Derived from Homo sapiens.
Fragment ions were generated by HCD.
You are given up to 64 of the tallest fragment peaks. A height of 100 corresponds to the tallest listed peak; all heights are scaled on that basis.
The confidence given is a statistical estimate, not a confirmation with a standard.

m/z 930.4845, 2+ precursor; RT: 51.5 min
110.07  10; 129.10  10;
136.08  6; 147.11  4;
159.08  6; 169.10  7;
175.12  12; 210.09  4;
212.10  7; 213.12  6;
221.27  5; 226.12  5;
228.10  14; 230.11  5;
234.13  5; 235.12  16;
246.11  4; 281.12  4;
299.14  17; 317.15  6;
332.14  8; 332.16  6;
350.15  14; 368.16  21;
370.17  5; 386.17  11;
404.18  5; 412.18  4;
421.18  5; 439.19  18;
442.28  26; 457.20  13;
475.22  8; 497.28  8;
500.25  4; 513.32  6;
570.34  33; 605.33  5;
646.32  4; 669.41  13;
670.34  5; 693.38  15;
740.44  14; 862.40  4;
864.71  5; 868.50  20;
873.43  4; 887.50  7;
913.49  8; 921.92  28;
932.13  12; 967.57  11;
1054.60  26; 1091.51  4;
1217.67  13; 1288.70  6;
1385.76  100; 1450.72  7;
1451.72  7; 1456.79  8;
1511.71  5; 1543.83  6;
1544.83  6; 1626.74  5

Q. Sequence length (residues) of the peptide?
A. Residues: 20.

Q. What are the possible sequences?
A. ASSASAPAYSVQAVGAPGLR
P(correct): 0.99

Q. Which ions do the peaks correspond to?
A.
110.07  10 ?; 129.10  10 ?;
136.08  6 imm(Y); 147.11  4 ?;
159.08  6 b2; 169.10  7 AP internal;
175.12  12 y1; 210.09  4 ?;
212.10  7 ASA-H2O internal; 213.12  6 ?;
221.27  5 ?; 226.12  5 GAP internal;
228.10  14 b3-H2O; 230.11  5 ASA internal;
234.13  5 ?; 235.12  16 ?;
246.11  4 b3; 281.12  4 ?;
299.14  17 b4-H2O; 317.15  6 b4;
332.14  8 ?; 332.16  6 PAY internal;
350.15  14 ?; 368.16  21 ?;
370.17  5 ?; 386.17  11 b5-H2O;
404.18  5 b5; 412.18  4 ?;
421.18  5 ?; 439.19  18 ?;
442.28  26 y4; 457.20  13 b6-H2O;
475.22  8 b6; 497.28  8 ?;
500.25  4 ?; 513.32  6 y5;
570.34  33 y6; 605.33  5 ?;
646.32  4 PAYSVQ internal; 669.41  13 y7;
670.34  5 ?; 693.38  15 y14++;
740.44  14 y8; 862.40  4 ?;
864.71  5 ?; 868.50  20 y9;
873.43  4 ?; 887.50  7 ?;
913.49  8 ?; 921.92  28 ?;
932.13  12 ?; 967.57  11 y10;
1054.60  26 y11; 1091.51  4 ?;
1217.67  13 y12; 1288.70  6 y13;
1385.76  100 y14; 1450.72  7 ?;
1451.72  7 ?; 1456.79  8 y15;
1511.71  5 ?; 1543.83  6 y16;
1544.83  6 y16 isotope; 1626.74  5 ?

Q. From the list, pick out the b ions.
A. b2, b3, b4, b5 and b6.

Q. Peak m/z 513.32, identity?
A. The peak at m/z 513.32 is assigned to y5, which represents the last 5 residues (APGLR), charge 1+.